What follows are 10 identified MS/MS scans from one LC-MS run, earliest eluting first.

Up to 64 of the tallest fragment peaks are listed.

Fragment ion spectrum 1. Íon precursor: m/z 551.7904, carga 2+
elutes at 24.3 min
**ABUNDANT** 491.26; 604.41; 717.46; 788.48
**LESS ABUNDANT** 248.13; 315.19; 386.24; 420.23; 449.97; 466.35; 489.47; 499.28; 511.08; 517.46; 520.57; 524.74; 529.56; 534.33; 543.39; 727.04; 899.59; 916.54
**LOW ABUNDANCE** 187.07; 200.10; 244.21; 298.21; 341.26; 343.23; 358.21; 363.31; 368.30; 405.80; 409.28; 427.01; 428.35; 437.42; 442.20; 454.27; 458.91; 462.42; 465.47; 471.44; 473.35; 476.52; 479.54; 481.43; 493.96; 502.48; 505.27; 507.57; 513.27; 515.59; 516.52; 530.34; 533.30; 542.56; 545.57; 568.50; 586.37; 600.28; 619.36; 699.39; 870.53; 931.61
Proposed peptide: ADQAIIAGDTK (prob. 0.99)
Peak assignments: 604.41: y6, 717.46: y7, 788.48: y8, 491.26: y5, 386.24: b4, 315.19: b3, 449.97: y9-H2O 2+, 899.59: y9-NH3, 420.23: y4, 248.13: y2, 916.54: y9, 499.28: b5, 458.91: y9 2+, 187.07: b2, 368.30: b4-H2O, 358.21: a4, 586.37: y6-H2O, 298.21: b3-NH3, 699.39: y7-H2O, 473.35: y5-H2O, 363.31: y3

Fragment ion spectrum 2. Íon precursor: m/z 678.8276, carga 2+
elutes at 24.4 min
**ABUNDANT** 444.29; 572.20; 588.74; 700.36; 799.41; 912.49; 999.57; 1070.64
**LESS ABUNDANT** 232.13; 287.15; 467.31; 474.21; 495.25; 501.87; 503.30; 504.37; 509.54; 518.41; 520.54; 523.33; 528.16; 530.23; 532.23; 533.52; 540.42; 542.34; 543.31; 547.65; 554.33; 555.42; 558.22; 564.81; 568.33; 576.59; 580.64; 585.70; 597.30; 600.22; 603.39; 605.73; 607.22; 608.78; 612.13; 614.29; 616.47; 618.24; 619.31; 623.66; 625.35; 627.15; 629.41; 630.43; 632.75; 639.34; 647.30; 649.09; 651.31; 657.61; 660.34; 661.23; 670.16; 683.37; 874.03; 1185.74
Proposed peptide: NGDASLVQQPDGR (prob. 0.99)
Peak assignments: 799.41: y7, 999.57: y9, 700.36: y6, 912.49: y8, 444.29: y4, 572.20: y5, 1070.64: y10, 670.16: precursor-H2O 2+, 554.33: y5-H2O, 558.22: b6, 683.37: y6-NH3, 1185.74: y11, 639.34: b7-H2O, 232.13: y2, 555.42: y5-H2O M+1, 287.15: b3, 530.23: a6

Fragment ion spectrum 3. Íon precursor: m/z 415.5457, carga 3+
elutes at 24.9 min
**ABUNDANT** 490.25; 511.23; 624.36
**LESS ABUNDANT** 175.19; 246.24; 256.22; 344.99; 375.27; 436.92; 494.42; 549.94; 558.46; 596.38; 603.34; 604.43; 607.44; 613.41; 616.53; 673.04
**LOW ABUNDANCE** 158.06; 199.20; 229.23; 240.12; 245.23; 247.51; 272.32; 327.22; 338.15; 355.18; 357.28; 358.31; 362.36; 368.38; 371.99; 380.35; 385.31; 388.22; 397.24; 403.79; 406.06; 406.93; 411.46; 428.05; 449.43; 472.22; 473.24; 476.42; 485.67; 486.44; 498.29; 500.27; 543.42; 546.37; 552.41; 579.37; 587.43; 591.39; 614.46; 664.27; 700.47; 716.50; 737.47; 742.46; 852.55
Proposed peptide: EQDRLLDEAR (prob. 0.99)
Peak assignments: 490.25: y4, 511.23: b4-H2O, 624.36: b5-H2O, 494.42: y8 2+, 603.34: y5, 375.27: y3, 246.24: y2, 436.92: y7 2+, 604.43: y5 M+1, 558.46: y9 2+, 175.19: y1, 716.50: y6, 473.24: y4-NH3, 355.18: b3-H2O, 357.28: y3-H2O, 500.27: b8 2+, 240.12: b2-H2O, 229.23: y2-NH3, 737.47: b6-H2O

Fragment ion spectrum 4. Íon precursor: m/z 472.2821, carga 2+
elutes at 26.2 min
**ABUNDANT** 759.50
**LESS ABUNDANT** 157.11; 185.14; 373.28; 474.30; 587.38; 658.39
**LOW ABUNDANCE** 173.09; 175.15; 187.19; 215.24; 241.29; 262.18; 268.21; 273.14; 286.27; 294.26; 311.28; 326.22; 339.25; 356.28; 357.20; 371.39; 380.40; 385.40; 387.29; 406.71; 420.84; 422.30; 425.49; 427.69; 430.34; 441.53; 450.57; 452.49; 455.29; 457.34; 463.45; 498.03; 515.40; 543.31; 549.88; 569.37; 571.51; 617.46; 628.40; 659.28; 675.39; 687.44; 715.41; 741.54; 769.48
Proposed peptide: AITAITPTR (prob. 0.99)
Peak assignments: 759.50: y7, 587.38: y5, 474.30: y4, 658.39: y6, 157.11: y1-H2O or a2, 373.28: y3, 185.14: b2, 339.25: b4-H2O, 286.27: b3, 463.45: precursor-H2O 2+, 268.21: b3-H2O, 357.20: b4, 769.48: b8, 356.28: y3-NH3, 659.28: y6 M+1, 457.34: y4-NH3

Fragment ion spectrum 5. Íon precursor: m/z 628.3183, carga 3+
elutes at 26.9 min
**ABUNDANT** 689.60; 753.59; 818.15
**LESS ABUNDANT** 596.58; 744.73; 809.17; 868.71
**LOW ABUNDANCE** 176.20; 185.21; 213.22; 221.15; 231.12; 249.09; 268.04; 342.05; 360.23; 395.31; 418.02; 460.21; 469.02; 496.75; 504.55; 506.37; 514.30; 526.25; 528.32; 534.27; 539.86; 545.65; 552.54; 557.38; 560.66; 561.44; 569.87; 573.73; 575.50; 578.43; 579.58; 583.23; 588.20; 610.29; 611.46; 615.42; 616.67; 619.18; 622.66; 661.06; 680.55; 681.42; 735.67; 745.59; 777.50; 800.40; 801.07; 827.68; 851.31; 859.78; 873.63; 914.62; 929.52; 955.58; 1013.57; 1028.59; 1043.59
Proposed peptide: FTEQGEAIAEKYANRR (prob. 0.99)
Peak assignments: 818.15: y14 2+, 689.60: y12 2+, 753.59: y13 2+, 868.71: y15 2+, 744.73: y13-H2O 2+ or y13-NH3 2+, 809.17: y14-H2O 2+, 596.58: y10 2+, 221.15: a2, 859.78: y15-H2O 2+ or y15-NH3 2+, 622.66: precursor-H2O 3+, 231.12: b2-H2O, 249.09: b2, 360.23: b3-H2O, 506.37: b4

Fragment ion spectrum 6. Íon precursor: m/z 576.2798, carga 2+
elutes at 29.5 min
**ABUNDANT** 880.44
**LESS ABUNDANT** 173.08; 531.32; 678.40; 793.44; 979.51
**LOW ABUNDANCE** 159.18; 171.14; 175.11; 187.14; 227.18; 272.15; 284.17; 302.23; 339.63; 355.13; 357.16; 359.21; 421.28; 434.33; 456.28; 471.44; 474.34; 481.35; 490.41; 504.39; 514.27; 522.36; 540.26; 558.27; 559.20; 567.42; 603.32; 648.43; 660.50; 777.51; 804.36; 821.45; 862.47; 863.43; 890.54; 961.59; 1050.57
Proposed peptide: TAVSDFPQMR (prob. 0.99)
Peak assignments: 880.44: y7, 979.51: y8, 678.40: y5, 531.32: y4, 793.44: y6, 173.08: b2, 272.15: b3, 862.47: y7-H2O, 514.27: y4-NH3, 1050.57: y9, 961.59: y8-H2O

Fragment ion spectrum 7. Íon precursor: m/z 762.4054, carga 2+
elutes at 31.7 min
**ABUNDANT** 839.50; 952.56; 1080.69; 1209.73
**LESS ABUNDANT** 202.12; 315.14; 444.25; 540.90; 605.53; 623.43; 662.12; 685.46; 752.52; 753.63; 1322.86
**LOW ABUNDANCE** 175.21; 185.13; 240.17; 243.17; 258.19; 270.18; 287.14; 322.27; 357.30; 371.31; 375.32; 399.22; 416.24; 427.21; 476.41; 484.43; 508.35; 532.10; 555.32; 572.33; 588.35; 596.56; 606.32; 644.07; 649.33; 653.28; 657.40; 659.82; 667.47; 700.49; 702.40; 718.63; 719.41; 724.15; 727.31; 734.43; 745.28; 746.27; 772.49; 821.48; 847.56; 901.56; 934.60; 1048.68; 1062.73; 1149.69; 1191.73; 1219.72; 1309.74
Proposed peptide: SNIEKLSEFTLSR (prob. 0.99)
Peak assignments: 952.56: y8, 839.50: y7, 1080.69: y9, 1209.73: y10, 753.63: precursor-H2O 2+, 202.12: b2, 623.43: y5, 540.90: y9 2+, 685.46: b6, 752.52: y6, 315.14: b3, 444.25: b4, 662.12: y11 2+, 605.53: y10 2+, 1322.86: y11, 667.47: b6-H2O, 427.21: b4-NH3, 1191.73: y10-H2O, 476.41: y4, 934.60: y8-H2O, 555.32: b5-NH3, 821.48: y7-H2O, 175.21: y1, 1062.73: y9-H2O, 772.49: b7, 572.33: b5, 416.24: a4, 901.56: b8, 1149.69: b10, 1048.68: b9, 375.32: y3, 357.30: y3-H2O, 185.13: b2-NH3, 734.43: y6-H2O

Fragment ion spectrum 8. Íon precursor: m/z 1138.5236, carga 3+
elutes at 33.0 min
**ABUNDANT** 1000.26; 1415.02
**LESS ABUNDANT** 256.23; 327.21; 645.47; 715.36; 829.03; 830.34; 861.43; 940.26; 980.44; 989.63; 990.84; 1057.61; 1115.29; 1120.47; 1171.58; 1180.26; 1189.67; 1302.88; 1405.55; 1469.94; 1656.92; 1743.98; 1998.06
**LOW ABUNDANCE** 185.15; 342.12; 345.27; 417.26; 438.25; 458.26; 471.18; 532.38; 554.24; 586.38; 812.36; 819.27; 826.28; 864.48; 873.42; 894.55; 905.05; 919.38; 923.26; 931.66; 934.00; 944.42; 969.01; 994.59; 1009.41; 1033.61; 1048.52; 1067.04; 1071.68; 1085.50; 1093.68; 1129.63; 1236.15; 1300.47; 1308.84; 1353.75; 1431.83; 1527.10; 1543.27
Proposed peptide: IAAAMQPDEEEDDPGTSPQELAEKTDIDLER (prob. 0.99)
Peak assignments: 1000.26: y18 2+, 1415.02: y25 2+, 1656.92: y14, 1057.61: y19 2+, 1189.67: y10, 1469.94: y26-H2O 2+, 829.03: y14 2+, 1302.88: y11, 645.47: y5, 1115.29: y20 2+, 1743.98: y15, 861.43: y7, 256.23: b3, 327.21: b4, 989.63: y8, 1308.84: y23 2+, 1431.83: y12, 458.26: b5, 1300.47: b12, 532.38: y4, 417.26: y3, 923.26: y16 2+, 586.38: b6, 185.15: b2

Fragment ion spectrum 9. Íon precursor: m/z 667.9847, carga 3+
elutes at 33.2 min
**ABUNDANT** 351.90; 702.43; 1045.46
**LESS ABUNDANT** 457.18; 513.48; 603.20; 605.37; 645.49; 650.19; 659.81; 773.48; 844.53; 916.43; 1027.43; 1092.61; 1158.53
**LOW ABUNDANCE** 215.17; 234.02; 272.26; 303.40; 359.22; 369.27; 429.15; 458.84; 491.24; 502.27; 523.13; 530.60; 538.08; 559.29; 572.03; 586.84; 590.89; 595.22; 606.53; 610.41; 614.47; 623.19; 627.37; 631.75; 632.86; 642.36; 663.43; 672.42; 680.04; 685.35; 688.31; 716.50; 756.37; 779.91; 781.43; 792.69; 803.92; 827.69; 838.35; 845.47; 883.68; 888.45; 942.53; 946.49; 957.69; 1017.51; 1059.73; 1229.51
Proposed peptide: VGDPTDDSEEIAAPPVSFR (prob. 0.90)
Peak assignments: 702.43: y6, 1045.46: b10, 351.90: y6 2+, 773.48: y7, 844.53: y8, 605.37: y5, 1158.53: b11, 916.43: b9, 1027.43: b10-H2O, 523.13: b10 2+, 606.53: y5 M+1, 1229.51: b12, 458.84: b9 2+, 957.69: y9, 369.27: b4, 845.47: y8 M+1, 303.40: y5 2+, 272.26: b3

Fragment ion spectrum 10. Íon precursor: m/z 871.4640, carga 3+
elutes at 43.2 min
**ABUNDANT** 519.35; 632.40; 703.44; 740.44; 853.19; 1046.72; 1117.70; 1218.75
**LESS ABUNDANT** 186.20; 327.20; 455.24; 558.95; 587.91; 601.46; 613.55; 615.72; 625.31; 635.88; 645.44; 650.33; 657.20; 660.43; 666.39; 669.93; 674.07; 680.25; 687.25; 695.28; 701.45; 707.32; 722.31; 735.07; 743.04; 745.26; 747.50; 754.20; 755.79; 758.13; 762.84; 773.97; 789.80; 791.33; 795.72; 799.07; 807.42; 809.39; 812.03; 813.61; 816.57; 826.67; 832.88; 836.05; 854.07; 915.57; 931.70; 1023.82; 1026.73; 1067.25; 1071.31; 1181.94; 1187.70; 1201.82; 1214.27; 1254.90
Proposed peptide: NVLGAPIVSDLDSLTADDLAIGTVSR (prob. 0.90)
Peak assignments: 1218.75: y12, 519.35: y5, 632.40: y6, 1117.70: y11, 703.44: y7, 1046.72: y10, 816.57: y8, 931.70: y9, 666.39: y13 2+, 455.24: b5, 1067.25: b22-H2O 2+, 747.50: b8-NH3, 186.20: a2, 327.20: b3

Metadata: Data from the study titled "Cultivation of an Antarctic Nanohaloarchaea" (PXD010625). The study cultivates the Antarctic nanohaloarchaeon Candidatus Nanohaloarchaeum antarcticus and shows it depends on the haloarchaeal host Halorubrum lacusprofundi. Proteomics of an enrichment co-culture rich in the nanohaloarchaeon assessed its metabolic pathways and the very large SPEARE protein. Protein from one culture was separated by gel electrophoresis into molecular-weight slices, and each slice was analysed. Sample conditions: run type: fraction series; organism: Candidatus Nanohaloarchaeum antarcticus with Halorubrum lacusprofundi (enrichment co-culture); material: cells (whole cell protein extract); extract: SDS-PAGE gel slice, in-gel trypsin digest; fraction: gel slice 175-315 kDa. The peptides come from proteins digested with trypsin. Instrument of acquisition: Orbitrap Fusion Lumos. Fragment m/z values are accurate only to about 0.5.